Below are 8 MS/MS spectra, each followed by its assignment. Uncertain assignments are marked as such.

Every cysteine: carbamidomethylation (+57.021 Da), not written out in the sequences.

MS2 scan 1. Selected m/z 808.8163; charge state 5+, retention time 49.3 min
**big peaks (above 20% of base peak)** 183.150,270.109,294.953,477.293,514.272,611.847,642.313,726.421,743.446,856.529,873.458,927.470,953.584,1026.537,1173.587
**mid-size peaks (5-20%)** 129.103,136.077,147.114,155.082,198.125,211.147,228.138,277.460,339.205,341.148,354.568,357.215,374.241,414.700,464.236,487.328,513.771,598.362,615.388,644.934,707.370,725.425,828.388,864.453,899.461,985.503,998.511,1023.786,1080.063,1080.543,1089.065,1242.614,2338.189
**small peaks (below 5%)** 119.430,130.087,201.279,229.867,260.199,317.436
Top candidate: GYRQHWVVFKETTLSYYKSQDEAPGDPIQQLNLK via the M+1 peak - 90%
Calculated monoisotopic mass: 4038.0276 Da
Intensity explained: 86%
Backbone bonds with an ion: 17 of 33
Protein's organism: Homo sapiens
Identified fragments: 129.103: y1-H2O | 130.087: y1-NH3 | 136.077: imm(Y) | 147.114: y1 | 155.082: internal PG | 183.150: internal PI-CO | 211.147: internal PI | 260.199: y2 | 270.109: internal PGD | 339.205: internal PIQ | 341.148: internal APGD | 357.215: y3-NH3 | 374.241: y3 | 414.700: b6 2+ | 464.236: b7 2+ | 477.293: y8 2+ | 487.328: y4 | 513.771: b8 2+ | 514.272: b8 2+ iso1 | 598.362: y5-NH3 | 611.847: y11 2+ | 615.388: y5 | 642.313: b5 | 707.370: b11-NH3 2+ | 726.421: y6-NH3 | 743.446: y6 | 828.388: b6 | 856.529: y7 | 864.453: b14-H2O 2+ | 873.458: b14 2+ | 927.470: b7 | 953.584: y8 | 998.511: b16 2+ | 1026.537: b8 | 1080.063: b17 2+ | 1173.587: b9 | 1242.614: b20-H2O 2+

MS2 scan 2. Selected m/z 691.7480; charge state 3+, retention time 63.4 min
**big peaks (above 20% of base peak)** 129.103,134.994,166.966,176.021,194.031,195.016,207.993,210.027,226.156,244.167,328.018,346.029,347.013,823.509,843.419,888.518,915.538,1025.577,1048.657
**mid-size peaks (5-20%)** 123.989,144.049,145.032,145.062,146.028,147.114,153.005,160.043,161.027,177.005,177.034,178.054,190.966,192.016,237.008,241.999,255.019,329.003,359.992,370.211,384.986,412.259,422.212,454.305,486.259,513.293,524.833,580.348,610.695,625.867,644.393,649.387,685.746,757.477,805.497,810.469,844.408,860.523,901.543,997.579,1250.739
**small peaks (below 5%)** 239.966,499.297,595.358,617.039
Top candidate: RILNFLMHPKPSGKPLPK - 90%
Calculated monoisotopic mass: 2072.2081 Da
Intensity explained: 41%
Backbone bonds with an ion: 8 of 17
Protein's organism: Homo sapiens
Identified fragments: 129.103: y1-H2O | 147.114: y1 | 226.156: y2-H2O | 244.167: y2 | 370.211: internal KPSG | 412.259: y8 2+ | 454.305: y4 | 513.293: b8 2+ | 524.833: y10 2+ | 580.348: internal PSGKPL | 595.358: internal PKPSGK | 625.867: b10 2+ | 644.393: b5 | 685.746: p-H2O 3+ | 757.477: b6 | 805.497: y8-H2O | 810.469: b14 2+ | 823.509: y8 | 860.523: a7 | 888.518: b7 | 915.538: b16 2+ | 997.579: a8 | 1025.577: b8 | 1048.657: y10

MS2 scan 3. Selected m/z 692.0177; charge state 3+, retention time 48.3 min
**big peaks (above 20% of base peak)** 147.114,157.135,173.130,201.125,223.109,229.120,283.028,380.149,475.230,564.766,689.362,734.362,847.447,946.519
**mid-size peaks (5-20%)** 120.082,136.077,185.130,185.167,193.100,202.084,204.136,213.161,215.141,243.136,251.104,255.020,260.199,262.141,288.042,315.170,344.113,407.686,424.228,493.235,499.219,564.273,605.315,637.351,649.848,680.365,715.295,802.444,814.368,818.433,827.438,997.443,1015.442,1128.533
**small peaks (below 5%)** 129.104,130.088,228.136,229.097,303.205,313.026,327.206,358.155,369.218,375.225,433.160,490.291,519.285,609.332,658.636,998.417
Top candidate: VEN(deam)QENVSNLVIEDTELK - 40%; else VENQ(deam)ENVSNLVIEDTELK - 30%; else VENQEN(deam)VSNLVIEDTELK - 30%
The fragments leave the site open.
Protein's organism: Homo sapiens
Identified fragments (best match): 129.104: y1-H2O | 130.088: y1-NH3 | 147.114: y1 | 185.167: internal LV-CO | 201.125: a2 | 202.084: internal SN | 213.161: internal LV | 215.141: internal IE-CO | 228.136: internal NL | 229.120: b2 | 243.136: internal IE | 260.199: y2 | 315.170: internal SNL | 327.206: internal NLV | 424.228: y7 2+ | 490.291: y4 | 605.315: y5 | 715.295: b6 | 734.362: y6 | 814.368: b7 | 847.447: y7 | 946.519: y8 | 998.417: b9-NH3 | 1015.442: b9 | 1128.533: b10

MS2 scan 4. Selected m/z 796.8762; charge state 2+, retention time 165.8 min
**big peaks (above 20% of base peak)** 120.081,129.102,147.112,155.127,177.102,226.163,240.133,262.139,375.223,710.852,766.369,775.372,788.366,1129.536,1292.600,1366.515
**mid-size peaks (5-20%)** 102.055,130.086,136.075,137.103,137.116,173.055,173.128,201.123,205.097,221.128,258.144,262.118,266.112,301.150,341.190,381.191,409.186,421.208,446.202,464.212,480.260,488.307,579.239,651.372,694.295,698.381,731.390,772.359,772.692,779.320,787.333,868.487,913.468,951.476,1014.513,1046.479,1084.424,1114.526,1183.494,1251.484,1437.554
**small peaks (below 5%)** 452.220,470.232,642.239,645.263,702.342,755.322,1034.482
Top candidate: (carb)-EKYDTDFYILDK - 99%
Calculated monoisotopic mass: 1591.7406 Da
Intensity explained: 48%
Backbone bonds with an ion: 10 of 11
Protein's organism: Homo sapiens
Identified fragments: 102.055: imm(E) | 120.081: imm(F) | 129.102: y1-H2O | 130.086: y1-NH3 | 136.075: imm(Y) | 147.112: y1 | 173.055: b1 | 262.139: y2 | 301.150: b2 | 375.223: y3 | 446.202: b3-H2O | 464.212: b3 | 488.307: y4 | 579.239: b4 | 651.372: y5 | 702.342: y11-NH3 2+ | 710.852: y11 2+ | 788.366: p-NH3 2+ | 913.468: y7 | 1014.513: y8 | 1129.536: y9 | 1292.600: y10

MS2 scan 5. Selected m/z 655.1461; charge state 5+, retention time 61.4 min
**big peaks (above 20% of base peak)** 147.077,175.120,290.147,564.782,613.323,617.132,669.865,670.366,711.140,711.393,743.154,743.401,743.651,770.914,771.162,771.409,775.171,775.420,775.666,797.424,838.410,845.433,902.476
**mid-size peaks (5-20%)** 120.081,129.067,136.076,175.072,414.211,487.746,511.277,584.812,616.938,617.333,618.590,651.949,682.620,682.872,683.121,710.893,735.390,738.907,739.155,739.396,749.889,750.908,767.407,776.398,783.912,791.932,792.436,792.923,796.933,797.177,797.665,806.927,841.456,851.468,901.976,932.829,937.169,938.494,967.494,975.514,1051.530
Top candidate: SSQEIQERLVRAYELMLGFYGIRLEDR - 90%
Calculated monoisotopic mass: 3270.6819 Da
Intensity explained: 33%
Backbone bonds with an ion: 9 of 26
Protein's organism: Homo sapiens
Identified fragments: 120.081: imm(F) | 136.076: imm(Y) | 147.077: a2 | 175.072: b2 | 175.120: y1 | 290.147: y2 | 414.211: internal QER | 511.277: y8 2+ | 584.812: y9 2+ | 613.323: y10 2+ | 669.865: y11 2+ | 670.366: y5-H2O | 735.390: y12 2+ | 791.932: y13 2+ | 792.436: y13 2+ iso1 | 841.456: y7-NH3 | 845.433: b14 2+ | 901.976: b15 2+ | 902.476: b15 2+ iso1 | 967.494: b16 2+

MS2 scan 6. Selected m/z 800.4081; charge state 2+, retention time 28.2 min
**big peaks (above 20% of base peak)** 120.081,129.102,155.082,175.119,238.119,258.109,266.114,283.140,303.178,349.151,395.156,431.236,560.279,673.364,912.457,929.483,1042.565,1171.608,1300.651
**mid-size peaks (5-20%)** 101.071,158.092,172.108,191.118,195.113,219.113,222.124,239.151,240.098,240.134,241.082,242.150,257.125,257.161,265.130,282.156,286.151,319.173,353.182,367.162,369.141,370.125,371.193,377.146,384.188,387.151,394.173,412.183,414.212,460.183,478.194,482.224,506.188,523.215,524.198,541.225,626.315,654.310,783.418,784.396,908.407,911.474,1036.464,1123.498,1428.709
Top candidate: (carb)-KQEELQQLEQQR - 99%
Calculated monoisotopic mass: 1598.8012 Da
Intensity explained: 59%
Backbone bonds with an ion: 10 of 11
Protein's organism: Homo sapiens
Identified fragments: 101.071: imm(Q) | 158.092: y1-NH3 | 172.108: b1 | 175.119: y1 | 240.098: internal QE-H2O | 242.150: internal LQ | 257.125: internal QQ | 258.109: internal QE | 282.156: b2-H2O | 283.140: b2-NH3 | 286.151: y2-NH3 | 303.178: y2 | 353.182: internal ELQ-H2O | 369.141: internal QEE-H2O | 371.193: internal ELQ | 387.151: internal QEE | 412.183: b3-NH3 | 414.212: y3-NH3 | 431.236: y3 | 541.225: b4-NH3 | 560.279: y4 | 654.310: b5-NH3 | 673.364: y5 | 783.418: y6-H2O | 784.396: y6-NH3 | 911.474: y7-H2O | 912.457: y7-NH3 | 929.483: y7 | 1042.565: y8 | 1171.608: y9 | 1300.651: y10 | 1428.709: y11

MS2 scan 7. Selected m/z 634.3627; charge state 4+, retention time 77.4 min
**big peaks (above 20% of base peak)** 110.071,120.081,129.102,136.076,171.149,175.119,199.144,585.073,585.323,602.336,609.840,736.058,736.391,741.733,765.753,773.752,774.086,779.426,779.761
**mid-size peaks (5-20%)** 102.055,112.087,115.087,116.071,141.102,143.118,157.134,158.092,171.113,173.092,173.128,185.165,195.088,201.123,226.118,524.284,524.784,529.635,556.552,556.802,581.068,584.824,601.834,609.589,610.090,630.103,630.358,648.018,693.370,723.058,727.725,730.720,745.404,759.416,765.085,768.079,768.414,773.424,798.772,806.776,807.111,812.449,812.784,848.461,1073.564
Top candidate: VVLGAHNLSRREPTRQVFAVQ(deam)R - 50%; else VVLGAHNLSRREPTRQ(deam)VFAVQR - 40%
The fragments leave the site open.
Protein's organism: Homo sapiens
Identified fragments (best match): 102.055: imm(E) | 110.071: imm(H) | 112.087: imm(R-NH3) | 120.081: imm(F) | 158.092: y1-NH3 | 171.149: a2 | 175.119: y1 | 199.144: b2 | 556.552: y19 4+ | 556.802: y19 4+ iso1 | 584.824: y20 4+ | 601.834: y10 2+ | 609.589: y21 4+ | 609.840: y21 4+ iso1 | 610.090: y21 4+ iso2 | 630.103: p-NH3 4+ | 630.358: p-NH3 4+ iso1 | 741.733: y19 3+ | 779.426: y20 3+ | 779.761: y20 3+ iso1 | 812.449: y21 3+ | 812.784: y21 3+ iso1 | 848.461: y7

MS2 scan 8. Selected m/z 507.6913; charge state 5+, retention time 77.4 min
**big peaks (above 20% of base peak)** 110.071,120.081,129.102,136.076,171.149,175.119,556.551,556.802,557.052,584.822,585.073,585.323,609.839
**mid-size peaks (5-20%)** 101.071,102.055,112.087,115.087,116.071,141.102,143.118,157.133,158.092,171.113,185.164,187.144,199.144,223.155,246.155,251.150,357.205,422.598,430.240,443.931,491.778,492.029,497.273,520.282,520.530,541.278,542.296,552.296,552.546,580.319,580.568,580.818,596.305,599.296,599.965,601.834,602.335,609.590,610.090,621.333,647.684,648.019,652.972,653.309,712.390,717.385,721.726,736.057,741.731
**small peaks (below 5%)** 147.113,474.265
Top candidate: VVLGAHNLSRREPTRQVFAVQ(deam)R - 90%
Calculated monoisotopic mass: 2533.3990 Da
Intensity explained: 26%
Backbone bonds with an ion: 6 of 21
Protein's organism: Homo sapiens
Identified fragments: 101.071: imm(Q) | 102.055: imm(E) | 110.071: imm(H) | 112.087: imm(R-NH3) | 120.081: imm(F) | 158.092: y1-NH3 | 171.149: a2 | 175.119: y1 | 199.144: b2 | 474.265: y4 | 601.834: y10 2+ | 602.335: y10 2+ iso1 | 621.333: y5 | 741.731: y19 3+

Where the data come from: The sample analysed here came from Homo sapiens. Digestion was done with trypsin. The fragmentation method was HCD.